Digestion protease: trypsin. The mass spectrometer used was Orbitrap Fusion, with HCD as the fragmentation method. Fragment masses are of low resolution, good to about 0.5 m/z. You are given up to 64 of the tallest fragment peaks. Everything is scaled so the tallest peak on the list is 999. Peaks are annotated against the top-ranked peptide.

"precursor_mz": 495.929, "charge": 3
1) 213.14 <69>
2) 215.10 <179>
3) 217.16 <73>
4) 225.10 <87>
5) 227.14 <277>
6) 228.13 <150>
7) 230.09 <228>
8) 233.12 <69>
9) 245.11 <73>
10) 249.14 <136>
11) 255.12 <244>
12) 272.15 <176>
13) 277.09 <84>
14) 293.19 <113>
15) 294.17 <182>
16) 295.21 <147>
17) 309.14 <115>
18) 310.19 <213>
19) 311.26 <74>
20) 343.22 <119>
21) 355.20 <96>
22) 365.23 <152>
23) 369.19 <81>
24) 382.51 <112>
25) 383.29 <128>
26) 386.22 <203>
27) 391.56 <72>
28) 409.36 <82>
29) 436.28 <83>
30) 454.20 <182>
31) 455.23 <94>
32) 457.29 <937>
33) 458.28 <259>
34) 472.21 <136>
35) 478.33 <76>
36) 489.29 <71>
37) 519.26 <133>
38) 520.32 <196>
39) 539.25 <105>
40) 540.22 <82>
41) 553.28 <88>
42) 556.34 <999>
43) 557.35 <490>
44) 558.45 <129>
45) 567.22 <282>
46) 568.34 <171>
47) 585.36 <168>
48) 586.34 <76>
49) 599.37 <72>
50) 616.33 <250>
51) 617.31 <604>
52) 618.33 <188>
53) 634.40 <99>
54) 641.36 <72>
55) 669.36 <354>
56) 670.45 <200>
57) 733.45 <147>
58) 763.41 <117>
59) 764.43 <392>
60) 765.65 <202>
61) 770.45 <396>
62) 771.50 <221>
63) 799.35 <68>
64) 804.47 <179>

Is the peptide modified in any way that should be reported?
None to report.

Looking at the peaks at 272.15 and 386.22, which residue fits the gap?
Measured gap 114.07 versus residue mass 114.04: a match to asparagine (N).

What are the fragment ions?
272.15 y2 +PR, 386.22 y3 +N, 457.29 y4 +A, 556.34 y5 +V, 669.36 y6 +I, 770.45 y7 +T, 472.21 b4, 585.36 b5 +L, 409.36 b7²⁺ +MT, 255.12 y2-NH3, 369.19 y3-NH3, 539.25 y5-NH3, 225.10 b2-H2O, 454.20 b4-H2O, 799.35 b7-H2O, 215.10 a2, 458.28 y4 isotope, 557.35 y5 isotope, 586.34 b5 isotope, 670.45 y6 isotope, 771.50 y7 isotope

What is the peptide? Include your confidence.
{"EIDNLMTIVANPR": 0.99}

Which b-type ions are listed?
b4, b5 and b7.

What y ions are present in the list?
y2, y3, y4, y5, y6 and y7.

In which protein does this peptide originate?
Small ribosomal subunit protein uS13z/uS13y/uS13x (RPS18A, P34788), residues 63 to 75; the same sequence is also encoded elsewhere (other genes: 3).